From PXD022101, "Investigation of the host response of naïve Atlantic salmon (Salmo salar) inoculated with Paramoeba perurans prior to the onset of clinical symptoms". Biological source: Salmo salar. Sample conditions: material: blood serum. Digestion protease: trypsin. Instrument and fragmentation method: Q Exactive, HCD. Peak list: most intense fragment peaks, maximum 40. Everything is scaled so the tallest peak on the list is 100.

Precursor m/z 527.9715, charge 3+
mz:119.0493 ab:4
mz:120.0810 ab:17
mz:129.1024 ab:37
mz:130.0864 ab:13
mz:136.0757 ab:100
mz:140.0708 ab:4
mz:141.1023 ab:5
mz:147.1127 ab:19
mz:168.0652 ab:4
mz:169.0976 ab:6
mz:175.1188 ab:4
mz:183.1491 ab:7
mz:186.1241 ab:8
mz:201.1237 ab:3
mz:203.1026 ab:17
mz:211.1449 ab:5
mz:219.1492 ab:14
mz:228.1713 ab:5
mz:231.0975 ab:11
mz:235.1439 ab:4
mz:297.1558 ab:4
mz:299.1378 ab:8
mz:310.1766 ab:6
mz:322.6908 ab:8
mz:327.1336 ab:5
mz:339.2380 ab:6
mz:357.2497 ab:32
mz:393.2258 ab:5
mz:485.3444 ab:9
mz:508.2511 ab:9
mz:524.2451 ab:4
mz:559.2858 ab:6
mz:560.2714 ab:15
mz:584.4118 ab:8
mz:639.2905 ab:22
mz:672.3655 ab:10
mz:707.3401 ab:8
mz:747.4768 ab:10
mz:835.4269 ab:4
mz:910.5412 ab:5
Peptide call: GAK(cam)TSGLYYVKPLK (prob. 0.50); alternatively (cam)-GAKTSGLYYVKPLK (prob. 0.20); alternatively something else (prob. 0.30)
Too few site-determining ions to place the modification firmly.
Peak annotations (top candidate): 147.1127 is y(1), 357.2497 is y(3), 485.3444 is y(4), 584.4118 is y(5), 747.4768 is y(6), 910.5412 is y(7), 559.2858 is b(6), 672.3655 is b(7), 835.4269 is b(8), 129.1024 is y(1)-H2O, 130.0864 is y(1)-NH3, 339.2380 is y(3)-H2O, 297.1558 is b(3)-NH3, 183.1491 is int PL-CO, 211.1449 is int PL, 228.1713 is int VK, 299.1378 is int YY-CO, 327.1336 is int YY, 136.0757 is immonium Y